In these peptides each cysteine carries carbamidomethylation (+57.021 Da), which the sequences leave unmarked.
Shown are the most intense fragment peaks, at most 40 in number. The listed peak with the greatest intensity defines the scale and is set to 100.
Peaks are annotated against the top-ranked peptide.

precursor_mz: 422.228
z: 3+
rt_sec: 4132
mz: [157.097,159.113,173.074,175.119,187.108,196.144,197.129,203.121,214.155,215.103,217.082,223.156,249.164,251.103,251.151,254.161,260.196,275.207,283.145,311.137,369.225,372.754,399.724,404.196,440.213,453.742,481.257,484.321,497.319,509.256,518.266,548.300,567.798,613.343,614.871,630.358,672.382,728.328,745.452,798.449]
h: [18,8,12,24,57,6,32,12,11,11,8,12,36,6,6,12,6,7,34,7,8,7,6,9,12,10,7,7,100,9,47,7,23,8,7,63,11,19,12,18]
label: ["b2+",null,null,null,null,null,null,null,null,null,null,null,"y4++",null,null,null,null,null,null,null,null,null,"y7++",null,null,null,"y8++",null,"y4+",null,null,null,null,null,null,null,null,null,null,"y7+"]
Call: GVFYSVDPRPK
Certainty: good, 90%
Monoisotopic mass: 1263.6612 Da | Intensity explained: 26% | Cleavages seen: 4 of 10 | Protein match: ADP-heptose synthase (rfaE, O66836) | Protein positions: 174-184 | Protein's organism: Aquifex aeolicus

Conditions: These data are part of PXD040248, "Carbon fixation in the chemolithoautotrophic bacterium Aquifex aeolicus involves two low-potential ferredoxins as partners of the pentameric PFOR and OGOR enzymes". This sample is of Aquifex aeolicus origin. The sample: strain: VF5; material: cells; medium: SME mineral medium with H2/CO2 and thiosulfate; time: late exponential phase; extract: soluble fraction. Digestion enzyme: trypsin. Which instrument and fragmentation? Q Exactive and HCD.